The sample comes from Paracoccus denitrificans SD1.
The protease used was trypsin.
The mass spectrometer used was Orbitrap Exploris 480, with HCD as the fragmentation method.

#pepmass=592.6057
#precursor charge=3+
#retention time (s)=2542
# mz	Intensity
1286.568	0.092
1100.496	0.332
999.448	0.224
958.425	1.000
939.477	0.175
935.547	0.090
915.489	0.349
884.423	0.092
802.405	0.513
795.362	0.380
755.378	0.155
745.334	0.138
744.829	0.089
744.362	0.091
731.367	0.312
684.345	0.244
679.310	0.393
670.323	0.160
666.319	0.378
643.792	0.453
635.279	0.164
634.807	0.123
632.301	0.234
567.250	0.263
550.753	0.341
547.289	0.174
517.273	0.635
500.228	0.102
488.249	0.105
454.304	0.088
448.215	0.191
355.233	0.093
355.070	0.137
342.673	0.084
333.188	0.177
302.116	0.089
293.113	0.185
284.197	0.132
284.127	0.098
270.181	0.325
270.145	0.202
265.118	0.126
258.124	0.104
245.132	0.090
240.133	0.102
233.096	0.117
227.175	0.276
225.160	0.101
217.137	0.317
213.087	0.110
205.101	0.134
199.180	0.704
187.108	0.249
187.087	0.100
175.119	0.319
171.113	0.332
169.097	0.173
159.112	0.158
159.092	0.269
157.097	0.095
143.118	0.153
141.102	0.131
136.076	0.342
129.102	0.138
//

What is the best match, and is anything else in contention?
VSTMAWTDEAHVDASR - 99%

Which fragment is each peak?
175.119 (y1) | 333.188 (y3) | 448.215 (y4) | 684.345 (y6) | 342.673 (y6(2+)) | 755.378 (y7) | 884.423 (y8) | 999.448 (y9) | 500.228 (y9(2+)) | 1100.496 (y10) | 550.753 (y10(2+)) | 1286.568 (y11) | 643.792 (y11(2+)) | 679.310 (y12(2+)) | 744.829 (y13(2+)) | 187.108 (b2) | 635.279 (y11-NH3(2+)) | 169.097 (b2-H2O) | 270.145 (b3-H2O) | 159.112 (a2) | 159.092 (imm(W)) | 745.334 (y13(2+) iso1)
Another precursor seems to contribute: LIYEVYNDR, 2+, precursor 592.80. Ions: 227.175 (b2) | 567.250 (y4) | 666.319 (y5) | 795.362 (y6) | 958.425 (y7)